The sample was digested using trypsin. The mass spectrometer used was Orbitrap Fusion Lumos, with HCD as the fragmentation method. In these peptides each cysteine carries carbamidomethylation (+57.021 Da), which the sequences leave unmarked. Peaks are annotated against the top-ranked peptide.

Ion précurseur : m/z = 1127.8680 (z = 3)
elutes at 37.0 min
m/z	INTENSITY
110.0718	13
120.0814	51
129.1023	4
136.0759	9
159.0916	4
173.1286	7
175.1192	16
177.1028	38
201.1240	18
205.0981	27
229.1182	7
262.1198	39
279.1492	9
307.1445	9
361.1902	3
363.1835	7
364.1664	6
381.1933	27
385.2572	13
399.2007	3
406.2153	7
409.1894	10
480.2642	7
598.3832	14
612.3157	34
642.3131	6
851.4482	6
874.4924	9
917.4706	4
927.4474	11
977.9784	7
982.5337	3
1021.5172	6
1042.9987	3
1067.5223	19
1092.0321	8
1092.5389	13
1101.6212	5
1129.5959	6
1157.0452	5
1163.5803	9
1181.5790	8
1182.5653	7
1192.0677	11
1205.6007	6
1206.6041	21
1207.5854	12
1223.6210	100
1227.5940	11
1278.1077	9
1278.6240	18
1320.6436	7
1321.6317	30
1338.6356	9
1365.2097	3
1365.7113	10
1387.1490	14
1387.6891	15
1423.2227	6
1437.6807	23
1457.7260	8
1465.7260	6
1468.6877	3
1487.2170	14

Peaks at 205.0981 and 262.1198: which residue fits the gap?
The gap amounts to 57.0217; the matching residue is glycine (G) at residue mass 57.0215.

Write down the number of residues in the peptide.
Length: 31 residues.

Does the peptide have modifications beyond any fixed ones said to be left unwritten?
Yes, it has deamidation on N21.

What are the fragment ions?
1223.62 (y10), 120.08 (F immonium), 262.12 (b3), 177.10 (a2), 612.32 (y10++), 1321.63 (y24++), 205.10 (b2), 381.19 (a4), 1437.68 (y26++), 1206.60 (y10-NH3), 201.12 (internal VT), 175.12 (y1), 1487.22 (y27++), 1387.15 (y25++), 598.38 (y5), 385.26 (y3), 1092.54 (y19++ isotope), 1227.59 (y22++), 1192.07 (y21++), 409.19 (b4), 874.49 (y7), 1338.64 (y11), 1278.11 (y23++), 136.08 (Y immonium), 1092.03 (y19++), 977.98 (y17++), 1320.64 (y11-H2O), 173.13 (internal VT-CO), 229.12 (internal EV), 1205.60 (y10-H2O), 399.20 (internal AAQQ), 1468.69 (y12-NH3)

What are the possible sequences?
GFGFVTMSTAAEVEAAAQQFN[Deamidated]GYEFEGRPLR
Confidence: 98%
Lower-ranked matches: none close

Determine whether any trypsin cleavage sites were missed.
None.